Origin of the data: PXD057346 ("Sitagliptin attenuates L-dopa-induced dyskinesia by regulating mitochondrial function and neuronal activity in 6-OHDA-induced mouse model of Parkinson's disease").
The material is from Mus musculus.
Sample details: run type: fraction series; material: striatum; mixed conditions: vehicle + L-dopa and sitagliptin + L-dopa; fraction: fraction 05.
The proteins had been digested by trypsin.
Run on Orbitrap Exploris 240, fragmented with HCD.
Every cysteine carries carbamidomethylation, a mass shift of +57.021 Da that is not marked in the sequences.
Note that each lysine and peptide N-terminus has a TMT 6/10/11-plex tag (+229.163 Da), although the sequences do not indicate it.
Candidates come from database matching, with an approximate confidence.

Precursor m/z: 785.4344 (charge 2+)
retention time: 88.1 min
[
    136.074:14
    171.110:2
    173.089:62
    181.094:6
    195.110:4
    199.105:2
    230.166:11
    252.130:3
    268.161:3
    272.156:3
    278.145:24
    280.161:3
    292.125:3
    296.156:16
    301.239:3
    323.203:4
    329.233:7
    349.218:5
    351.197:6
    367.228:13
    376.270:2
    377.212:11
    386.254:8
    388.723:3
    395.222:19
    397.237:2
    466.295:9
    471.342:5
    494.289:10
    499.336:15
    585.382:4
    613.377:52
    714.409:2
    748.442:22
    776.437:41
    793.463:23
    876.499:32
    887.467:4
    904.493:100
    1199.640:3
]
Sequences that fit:
1. VGINYQPPTVVPG: 0.99
Modified residues: only the fixed ones
Elemental formula: C70[13C]4H117N16[15N]O20
Monoisotopic mass: 1568.8765 Da
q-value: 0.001
Order not fixed by the main ion series: P7-T9, P12-G13
Annotation: 136.074 -> immonium Y; 171.110 -> internal-GI; 173.089 -> y(2)+; 181.094 -> internal-PT-H2O; 195.110 -> internal-PP; 199.105 -> internal-PT; 230.166 -> tag ion; 272.156 -> y(3)+; 278.145 -> internal-PPT-H2O; 292.125 -> internal-YQ; 296.156 -> internal-PPT; 301.239 -> a(1)+; 329.233 -> b(1)+; 386.254 -> b(2)+; 395.222 -> internal-PPTV; 397.237 -> internal-PTVV; 471.342 -> a(3)+; 494.289 -> internal-PPTVV; 499.336 -> b(3)+; 585.382 -> a(4)+; 613.377 -> b(4)+; 748.442 -> a(5)+; 776.437 -> b(5)+; 876.499 -> a(6)+; 887.467 -> b(6)-NH3+; 904.493 -> b(6)+; 1199.640 -> b(9)+